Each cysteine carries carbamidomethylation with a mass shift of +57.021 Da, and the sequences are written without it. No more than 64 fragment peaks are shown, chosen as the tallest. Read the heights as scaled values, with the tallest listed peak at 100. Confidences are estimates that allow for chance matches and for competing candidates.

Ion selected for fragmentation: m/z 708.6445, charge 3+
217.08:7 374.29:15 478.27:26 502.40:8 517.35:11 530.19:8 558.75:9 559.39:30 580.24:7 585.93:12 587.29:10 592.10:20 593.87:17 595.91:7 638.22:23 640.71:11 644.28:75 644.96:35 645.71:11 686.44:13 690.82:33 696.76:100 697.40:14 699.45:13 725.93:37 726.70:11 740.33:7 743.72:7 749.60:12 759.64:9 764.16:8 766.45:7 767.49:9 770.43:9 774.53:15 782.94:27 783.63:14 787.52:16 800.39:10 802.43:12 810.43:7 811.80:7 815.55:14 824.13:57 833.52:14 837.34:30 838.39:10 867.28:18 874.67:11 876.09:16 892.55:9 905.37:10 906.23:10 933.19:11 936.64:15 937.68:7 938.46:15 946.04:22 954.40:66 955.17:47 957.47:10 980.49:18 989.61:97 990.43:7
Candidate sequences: {"SESSSPVYTT(+79.97)MSLDGQNLK": "about even, 55%", "SESSSPVYTTMS(+79.97)LDGQNLK": "about even, 40%"}
Precursor neutral mass: 2122.912 Da
Interpreted peaks for the first candidate: 217.08: b(2), 374.29: y(3), 478.27: b(5), 502.40: y(4), 559.39: y(5), 593.87: y(10)++, 644.28: y(11)++, 725.93: y(12)++ or b(13)++, 766.45: y(13)-H2O++, 770.43: y(7)-NH3, 774.53: b(14)-H2O++, 783.63: b(14)++, 787.52: y(7), 811.80: b(15)++, 824.13: y(14)++, 837.34: b(8), 838.39: b(8) iso1, 876.09: b(16)++, 933.19: b(17)++, 938.46: b(9), 954.40: y(17)++, 980.49: b(18)-H2O++, 989.61: b(18)++

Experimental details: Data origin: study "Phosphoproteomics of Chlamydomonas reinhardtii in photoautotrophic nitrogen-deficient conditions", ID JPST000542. Conditions of this sample: organism: Chlamydomonas reinhardtii; material: cells; genotype: wild type; medium: photoautotrophic, nitrogen-deficient, air with 5% CO2. The protein sample was treated with trypsin for digestion. Run on LTQ Orbitrap. Fragment m/z values are accurate only to about 0.5.